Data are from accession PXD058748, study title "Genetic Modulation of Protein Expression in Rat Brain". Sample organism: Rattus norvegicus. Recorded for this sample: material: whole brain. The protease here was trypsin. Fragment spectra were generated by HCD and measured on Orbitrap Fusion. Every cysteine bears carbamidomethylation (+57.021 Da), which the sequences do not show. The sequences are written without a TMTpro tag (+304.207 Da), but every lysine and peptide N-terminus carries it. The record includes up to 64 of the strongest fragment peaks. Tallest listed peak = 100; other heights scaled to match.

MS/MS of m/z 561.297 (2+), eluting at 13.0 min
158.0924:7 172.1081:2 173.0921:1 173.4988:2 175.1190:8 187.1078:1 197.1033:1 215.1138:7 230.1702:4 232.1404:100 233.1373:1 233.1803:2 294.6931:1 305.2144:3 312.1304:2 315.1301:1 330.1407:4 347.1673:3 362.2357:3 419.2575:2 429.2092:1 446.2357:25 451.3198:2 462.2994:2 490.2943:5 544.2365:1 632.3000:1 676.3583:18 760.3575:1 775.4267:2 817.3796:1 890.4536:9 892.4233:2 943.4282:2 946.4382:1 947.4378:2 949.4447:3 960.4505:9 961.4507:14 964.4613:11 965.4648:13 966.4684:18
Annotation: y2 = 232.14; y4 = 446.24; b5 = 676.36; b7 = 890.45; y1 = 175.12; y2-NH3 = 215.11; y1-NH3 = 158.09; b3 = 490.29; y3-NH3 = 330.14; y3 = 347.17; b1 = 362.24; whole tag = 305.21; b2 = 419.26; b6 = 775.43; a3 = 462.30; y5-NH3 = 544.24; y4-NH3 = 429.21; internal GAAD = 315.13; y8 = 760.36; y6 = 632.30
Rank 1: GGAADVDGR
Conf.: 99%
Formula: C39[13C]7H77N13[15N]2O17; Cleavages seen: 7 of 8; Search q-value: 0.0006; Stretches of unproven order: A4-D5